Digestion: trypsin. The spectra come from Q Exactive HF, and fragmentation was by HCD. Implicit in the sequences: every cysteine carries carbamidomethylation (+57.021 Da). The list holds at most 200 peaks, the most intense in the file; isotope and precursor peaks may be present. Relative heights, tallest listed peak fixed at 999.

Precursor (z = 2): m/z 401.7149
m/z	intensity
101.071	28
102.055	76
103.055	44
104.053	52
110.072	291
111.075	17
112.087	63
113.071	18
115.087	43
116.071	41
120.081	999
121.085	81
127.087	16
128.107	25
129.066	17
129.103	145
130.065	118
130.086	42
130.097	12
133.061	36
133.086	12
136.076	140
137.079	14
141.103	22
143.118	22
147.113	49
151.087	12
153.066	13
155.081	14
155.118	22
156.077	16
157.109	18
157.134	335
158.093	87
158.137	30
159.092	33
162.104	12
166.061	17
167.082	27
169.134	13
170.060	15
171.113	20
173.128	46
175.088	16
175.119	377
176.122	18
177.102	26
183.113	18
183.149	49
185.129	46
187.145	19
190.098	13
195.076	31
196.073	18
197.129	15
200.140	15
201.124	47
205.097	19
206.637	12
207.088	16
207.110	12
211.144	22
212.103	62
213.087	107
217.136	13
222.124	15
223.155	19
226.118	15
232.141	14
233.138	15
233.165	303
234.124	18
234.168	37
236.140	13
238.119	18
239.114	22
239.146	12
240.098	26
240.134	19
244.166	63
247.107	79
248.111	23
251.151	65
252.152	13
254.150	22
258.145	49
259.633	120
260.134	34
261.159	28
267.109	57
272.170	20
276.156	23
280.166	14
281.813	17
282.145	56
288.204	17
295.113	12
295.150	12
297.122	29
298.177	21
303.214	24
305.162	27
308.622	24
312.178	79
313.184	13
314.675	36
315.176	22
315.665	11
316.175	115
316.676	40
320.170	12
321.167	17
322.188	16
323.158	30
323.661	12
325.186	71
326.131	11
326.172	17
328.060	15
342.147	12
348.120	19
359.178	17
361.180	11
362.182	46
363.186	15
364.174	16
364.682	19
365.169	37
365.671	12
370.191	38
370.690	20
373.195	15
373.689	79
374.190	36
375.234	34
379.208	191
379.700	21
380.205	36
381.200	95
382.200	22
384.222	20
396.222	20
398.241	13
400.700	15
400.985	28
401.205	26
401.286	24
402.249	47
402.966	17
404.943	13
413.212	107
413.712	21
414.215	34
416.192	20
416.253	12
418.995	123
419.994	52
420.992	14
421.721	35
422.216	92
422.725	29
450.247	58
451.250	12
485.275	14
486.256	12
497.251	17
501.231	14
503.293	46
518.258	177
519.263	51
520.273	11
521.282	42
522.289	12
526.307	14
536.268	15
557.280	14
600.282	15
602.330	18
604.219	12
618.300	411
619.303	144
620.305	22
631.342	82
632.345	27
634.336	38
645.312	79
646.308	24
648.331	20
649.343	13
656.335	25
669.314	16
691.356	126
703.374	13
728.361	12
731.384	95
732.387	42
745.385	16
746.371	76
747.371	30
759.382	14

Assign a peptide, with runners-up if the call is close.
ALN[Ammonia-loss]AAGFR
Estimated confidence: probable
Runners-up: -

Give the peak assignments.
112.087 immonium R-NH3 | 120.081 immonium F | 121.085 immonium F iso1 | 157.109 y1-H2O | 157.134 a2 | 158.093 y1-NH3 | 158.137 a2 iso1 | 175.119 y1 | 176.122 y1 iso1 | 185.129 b2 | 240.098 int(N[Ammonia-loss]AA) | 254.150 a3 | 282.145 b3 | 297.122 int(N[Ammonia-loss]AAG) | 305.162 y2-NH3 | 322.188 y2 | 362.182 y3-NH3 | 363.186 y3-NH3 iso1 | 379.208 y3 | 450.247 y4 | 451.250 y4 iso1 | 521.282 y5 | 522.289 y5 iso1 | 618.300 y6 | 619.303 y6 iso1 | 620.305 y6 iso2 | 731.384 y7 | 732.387 y7 iso1

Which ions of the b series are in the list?
b2 and b3.

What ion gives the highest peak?
m/z 120.081 represents immonium F, namely the immonium ion of phenylalanine.